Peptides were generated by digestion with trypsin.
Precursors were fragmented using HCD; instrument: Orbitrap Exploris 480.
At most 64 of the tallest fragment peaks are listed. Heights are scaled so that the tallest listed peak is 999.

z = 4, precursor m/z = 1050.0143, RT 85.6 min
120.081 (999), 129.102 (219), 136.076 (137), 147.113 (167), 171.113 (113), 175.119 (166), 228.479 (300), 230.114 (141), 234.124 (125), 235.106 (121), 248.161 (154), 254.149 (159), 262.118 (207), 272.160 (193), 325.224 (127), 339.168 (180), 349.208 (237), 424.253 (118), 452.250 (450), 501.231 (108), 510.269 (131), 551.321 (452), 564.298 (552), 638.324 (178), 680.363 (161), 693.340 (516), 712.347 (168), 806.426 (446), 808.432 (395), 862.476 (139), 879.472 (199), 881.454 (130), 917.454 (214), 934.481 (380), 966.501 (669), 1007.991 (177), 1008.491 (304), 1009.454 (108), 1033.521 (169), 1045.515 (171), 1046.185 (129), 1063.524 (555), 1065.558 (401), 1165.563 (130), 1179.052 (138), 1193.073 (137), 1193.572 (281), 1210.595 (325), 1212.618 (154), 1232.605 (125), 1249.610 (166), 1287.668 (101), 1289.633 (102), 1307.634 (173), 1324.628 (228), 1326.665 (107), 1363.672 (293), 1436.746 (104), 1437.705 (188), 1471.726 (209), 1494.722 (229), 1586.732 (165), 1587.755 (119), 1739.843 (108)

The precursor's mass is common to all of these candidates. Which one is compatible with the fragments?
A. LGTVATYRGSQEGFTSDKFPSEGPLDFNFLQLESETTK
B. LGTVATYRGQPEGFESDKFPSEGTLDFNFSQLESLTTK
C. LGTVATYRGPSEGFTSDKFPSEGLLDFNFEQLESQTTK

Choose C, LGTVATYRGPSEGFTSDKFPSEGLLDFNFEQLESQTTK. Per candidate, the matched b and y ions number 6 for A, 6 for B and 23 for C.

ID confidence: 0.99
Marked peaks: imm. F (120.081), y1-H2O (129.102), imm. Y (136.076), y1 (147.113), b2 (171.113), int. QT (230.114), int. FN-CO (234.124), y2 (248.161), b3-H2O (254.149), int. FN (262.118), b3 (272.160), y3 (349.208), b5-H2O (424.253), y5 (564.298), y6 (693.340), y7 (806.426), b8 (862.476), y8-NH3 (917.454), y8 (934.481), b19++ (1007.991), b19++ isotope (1008.491), b29+++ (1045.515), y9 (1063.524), y20++ (1165.563), b23++ (1193.073), y10-NH3 (1193.572), y10 (1210.595), b24++ (1249.610), b13 (1289.633), y11 (1324.628), b26++ (1363.672), y12 (1471.726), y13 (1586.732), b17 (1739.843)